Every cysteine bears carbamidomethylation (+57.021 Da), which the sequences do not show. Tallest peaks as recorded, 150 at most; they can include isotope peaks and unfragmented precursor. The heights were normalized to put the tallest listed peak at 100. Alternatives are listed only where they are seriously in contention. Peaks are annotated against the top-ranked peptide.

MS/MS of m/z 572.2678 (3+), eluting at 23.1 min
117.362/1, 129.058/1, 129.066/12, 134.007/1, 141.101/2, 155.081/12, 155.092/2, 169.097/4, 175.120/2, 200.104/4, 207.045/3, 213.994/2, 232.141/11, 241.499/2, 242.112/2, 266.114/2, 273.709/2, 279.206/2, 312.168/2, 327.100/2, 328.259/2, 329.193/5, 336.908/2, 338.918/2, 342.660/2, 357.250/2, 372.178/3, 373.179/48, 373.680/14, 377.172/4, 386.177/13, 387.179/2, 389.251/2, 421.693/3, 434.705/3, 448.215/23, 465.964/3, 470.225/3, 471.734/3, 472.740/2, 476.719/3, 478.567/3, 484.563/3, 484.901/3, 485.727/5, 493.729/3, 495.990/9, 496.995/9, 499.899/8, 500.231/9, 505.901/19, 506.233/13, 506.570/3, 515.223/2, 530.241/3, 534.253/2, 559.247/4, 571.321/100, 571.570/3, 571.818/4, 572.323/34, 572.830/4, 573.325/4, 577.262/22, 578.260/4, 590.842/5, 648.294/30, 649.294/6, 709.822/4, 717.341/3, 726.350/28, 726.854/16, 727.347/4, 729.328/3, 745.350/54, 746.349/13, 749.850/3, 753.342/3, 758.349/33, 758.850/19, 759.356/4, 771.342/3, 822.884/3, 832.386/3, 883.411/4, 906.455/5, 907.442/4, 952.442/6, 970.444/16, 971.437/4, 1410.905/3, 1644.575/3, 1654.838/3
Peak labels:
129.066 → b2
141.101 → int. AP-CO
155.081 → int. PG
169.097 → int. AP
175.120 → y1
200.104 → b3
232.141 → y2
373.179 → y7^2
373.680 → y7^2 isotope
448.215 → y4
476.719 → b10-H2O^2
485.727 → b10^2
493.729 → y10^2
505.901 → y14^3
506.233 → y14^3 isotope
506.570 → y14^3 2nd isotope
530.241 → int. PM(ox)RE
534.253 → b11^2
559.247 → y5-H2O
577.262 → y5
578.260 → y5 isotope
648.294 → y6
649.294 → y6 isotope
709.822 → y13^2
726.350 → y14-CH4SO^2
726.854 → y14-CH4SO^2 isotope
745.350 → y7
746.349 → y7 isotope
758.349 → y14^2
758.850 → y14^2 isotope
759.356 → y14^2 2nd isotope
832.386 → y8
883.411 → b9
952.442 → b10-H2O
970.444 → b10
Top hit: AGAPM(ox)REPGSPAESEGR
ID confidence: near certain, 99%
Mods: oxidation on M5; Chemical formula: C68H111N23O27S; Mass error: +4.4 ppm; Intensity explained: 58%; Bonds covered: 11 of 16; Taxon: Homo sapiens; Measured neutral mass: 1713.782 Da; Order not shown by the fragments: A1-G2, M5-E7, P8-G9, S14-E15

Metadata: Species of origin: Homo sapiens. Dissociation method: HCD.